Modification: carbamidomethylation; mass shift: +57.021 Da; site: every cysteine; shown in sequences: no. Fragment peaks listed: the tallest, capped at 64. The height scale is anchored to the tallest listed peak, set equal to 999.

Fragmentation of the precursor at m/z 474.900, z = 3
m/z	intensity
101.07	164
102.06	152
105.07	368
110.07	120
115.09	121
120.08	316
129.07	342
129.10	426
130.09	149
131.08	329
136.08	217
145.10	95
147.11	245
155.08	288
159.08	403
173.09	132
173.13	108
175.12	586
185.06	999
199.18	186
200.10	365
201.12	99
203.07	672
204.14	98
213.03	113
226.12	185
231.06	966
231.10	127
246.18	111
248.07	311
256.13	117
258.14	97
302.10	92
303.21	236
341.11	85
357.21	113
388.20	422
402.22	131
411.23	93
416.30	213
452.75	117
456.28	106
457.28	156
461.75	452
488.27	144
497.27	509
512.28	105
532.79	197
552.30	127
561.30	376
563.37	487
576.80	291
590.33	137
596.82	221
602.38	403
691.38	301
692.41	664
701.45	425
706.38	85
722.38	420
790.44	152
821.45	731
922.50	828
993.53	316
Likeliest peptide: DN(+0.98)AGAATEEFIKR [0.98]
PTMs: deamidation on N2
Calculated mass: 1421.6787 Da
Explained intensity: 56%
Cleavages seen: 11 of 12
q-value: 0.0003
Organism: Homo sapiens
Precursor neutral mass: 1421.678 Da
Interpreted peaks:
ion	m/z
int AG-CO	101.07
Imm-E	102.06
Imm-F	120.08
int AG	129.07
int AT-CO	145.10
int AT-H2O	155.08
int AT	173.09
y1	175.12
int AGA	200.10
a2	203.07
b2	231.06
int TE	231.10
b3	302.10
y2	303.21
b4-H2O	341.11
y6-H2O²⁺	402.22
y6²⁺	411.23
y3	416.30
y7-H2O²⁺	452.75
y7²⁺	461.75
y8-H2O²⁺	488.27
y8²⁺	497.27
y9²⁺	532.79
y10-H2O²⁺	552.30
y10²⁺	561.30
y4	563.37
y11²⁺	596.82
y5	692.41
y6	821.45
y7	922.50
y8	993.53

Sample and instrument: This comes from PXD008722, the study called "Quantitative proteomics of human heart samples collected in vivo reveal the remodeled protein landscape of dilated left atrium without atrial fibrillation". Taxonomy: Homo sapiens. Sample details: material: right atrium biopsy; clinical group: mitral valve regurgitation; fraction: 2. Enzyme used for proteolysis: trypsin. Acquired on Q Exactive with HCD.